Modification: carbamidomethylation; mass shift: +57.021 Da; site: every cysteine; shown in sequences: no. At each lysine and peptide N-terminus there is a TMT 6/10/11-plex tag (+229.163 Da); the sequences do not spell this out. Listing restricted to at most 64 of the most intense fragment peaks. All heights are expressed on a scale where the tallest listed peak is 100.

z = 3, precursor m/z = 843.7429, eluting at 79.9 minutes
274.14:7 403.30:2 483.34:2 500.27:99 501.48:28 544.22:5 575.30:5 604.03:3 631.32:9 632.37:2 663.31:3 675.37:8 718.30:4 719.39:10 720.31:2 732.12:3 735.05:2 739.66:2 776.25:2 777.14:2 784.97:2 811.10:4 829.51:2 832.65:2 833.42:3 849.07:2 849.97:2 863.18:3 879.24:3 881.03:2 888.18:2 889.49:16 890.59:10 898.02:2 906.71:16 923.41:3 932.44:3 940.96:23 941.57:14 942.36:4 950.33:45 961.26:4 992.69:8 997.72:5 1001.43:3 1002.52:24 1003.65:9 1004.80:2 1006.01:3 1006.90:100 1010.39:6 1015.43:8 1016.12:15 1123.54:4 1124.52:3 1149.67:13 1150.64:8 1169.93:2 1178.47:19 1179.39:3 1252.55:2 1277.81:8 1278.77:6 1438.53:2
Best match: SNIMTLLFQCMQDSMPEVR (0.99)
Formula: C104[13C]4H178N27[15N]O33S4
Theoretical neutral mass: 2528.2098 Da
Precursor mass error: -1.2 ppm
Share of listed intensity explained: 73%
Cleavages seen: 13 of 18
Protein's organism: Homo sapiens
Measured neutral mass: 2528.207 Da
Residues the ladder does not order: S1-I3, T5-L6, M11-Q12, P16-E17
Interpreted peaks: 1006.90 (b15-H2O++ or b15-NH3++); 500.27 (y4); 950.33 (b14++); 1002.52 (b7); 940.96 (b14-H2O++); 1178.47 (b18++); 889.49 (b6); 906.71 (b13++); 1149.67 (b8); 890.59 (b6 M+1); 719.39 (b10++); 631.32 (y5); 1003.65 (b7 M+1); 675.37 (b4); 1277.81 (b9); 1015.43 (b15++); 1150.64 (b8 M+1); 274.14 (y2); 1278.77 (b9 M+1); 544.22 (b3); 718.30 (y6); 833.42 (y7); 632.37 (y5 M+1); 849.07 (b12++); 1252.55 (y10)

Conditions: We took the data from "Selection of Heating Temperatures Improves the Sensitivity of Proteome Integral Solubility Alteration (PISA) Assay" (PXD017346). The sample was sourced from Homo sapiens. Digested with trypsin. Measured on Orbitrap Fusion (CID). Fragment tolerance: 0.5 m/z.